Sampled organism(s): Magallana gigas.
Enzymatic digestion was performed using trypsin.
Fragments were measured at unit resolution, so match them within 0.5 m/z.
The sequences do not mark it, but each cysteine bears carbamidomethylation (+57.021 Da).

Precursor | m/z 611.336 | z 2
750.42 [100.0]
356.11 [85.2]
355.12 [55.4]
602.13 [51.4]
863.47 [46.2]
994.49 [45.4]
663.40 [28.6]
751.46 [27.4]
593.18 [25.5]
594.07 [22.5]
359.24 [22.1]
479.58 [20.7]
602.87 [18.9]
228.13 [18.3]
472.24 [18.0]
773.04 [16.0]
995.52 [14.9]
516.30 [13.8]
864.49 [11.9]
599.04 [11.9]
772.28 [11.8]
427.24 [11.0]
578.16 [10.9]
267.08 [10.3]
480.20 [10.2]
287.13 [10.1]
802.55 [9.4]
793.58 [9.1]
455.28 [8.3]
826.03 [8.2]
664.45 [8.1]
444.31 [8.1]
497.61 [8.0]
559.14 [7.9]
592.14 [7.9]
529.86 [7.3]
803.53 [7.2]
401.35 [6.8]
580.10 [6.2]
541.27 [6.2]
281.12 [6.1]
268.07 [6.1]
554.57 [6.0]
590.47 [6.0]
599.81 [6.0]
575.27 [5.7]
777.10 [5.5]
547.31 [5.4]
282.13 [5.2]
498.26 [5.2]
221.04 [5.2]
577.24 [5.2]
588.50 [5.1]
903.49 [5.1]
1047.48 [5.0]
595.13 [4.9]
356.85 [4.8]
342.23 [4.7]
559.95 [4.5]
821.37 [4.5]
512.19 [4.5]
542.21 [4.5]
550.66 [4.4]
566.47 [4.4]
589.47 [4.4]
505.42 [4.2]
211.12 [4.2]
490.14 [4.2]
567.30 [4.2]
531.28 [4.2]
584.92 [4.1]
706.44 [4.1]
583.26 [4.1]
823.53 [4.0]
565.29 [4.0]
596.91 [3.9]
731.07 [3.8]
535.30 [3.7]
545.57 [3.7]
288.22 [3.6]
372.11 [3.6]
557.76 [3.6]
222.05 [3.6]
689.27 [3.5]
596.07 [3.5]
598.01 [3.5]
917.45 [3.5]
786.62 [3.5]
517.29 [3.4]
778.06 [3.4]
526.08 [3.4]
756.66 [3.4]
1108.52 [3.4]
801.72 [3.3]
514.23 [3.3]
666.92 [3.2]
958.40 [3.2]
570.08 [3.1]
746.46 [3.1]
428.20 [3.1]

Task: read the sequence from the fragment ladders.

Precursor m/z = 611.336, charge = 2+, neutral mass = 1220.657 Da.

Starting from water plus a proton (19.018), the y series reads from the C-terminus:
y2 288.22: +269.20 = a mass that would fit L/I + R
y3 401.35: +113.13 = L/I
y4 516.30: +114.95 = D
y5 663.40: +147.10 = F
y6 750.42: +87.02 = S
y7 863.47: +113.05 = L/I
y8 994.49: +131.02 = M
y9 1108.52: +114.03 = N
MH+ minus the last y ion: 113.14 = L/I

Take a proton (1.007) as the start and read the b series from the N-terminus:
b2 228.13: +227.12 = a mass that would fit A + R, or K/Q + V, or L/I + N
b3 359.24: +131.11 = M
b4 472.24: +113.00 = L/I
b6 706.44: +234.20 = a mass that would fit A + Y, or F + S, or H + P, or M(+15.99) + S
b7 821.37: +114.93 = D
b9 1047.48: +226.11 = a mass that would fit E + P, or L/I + L/I
End of the b ladder to MH+ - H2O: 156.17 = R

Between the cleavages of b 1047.48 and y 288.22, by the precursor mass: 113.03 = L/I

The match is LNMLSFDLLR (calculated mass 1220.659 Da). Telling L from I takes more than these masses.

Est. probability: 99%
Fragment matches:
- 211.12: b2-NH3
- 228.13: b2
- 288.22: y2
- 342.23: b3-NH3
- 359.24: b3
- 401.35: y3
- 444.31: a4
- 455.28: b4-NH3
- 472.24: b4
- 516.30: y4
- 517.29: y4 isotope
- 541.27: b5-H2O
- 602.13: parent-H2O++
- 663.40: y5
- 664.45: y5 isotope
- 706.44: b6
- 750.42: y6
- 751.46: y6 isotope
- 821.37: b7
- 863.47: y7
- 864.49: y7 isotope
- 917.45: b8-NH3
- 994.49: y8
- 995.52: y8 isotope
- 1047.48: b9
- 1108.52: y9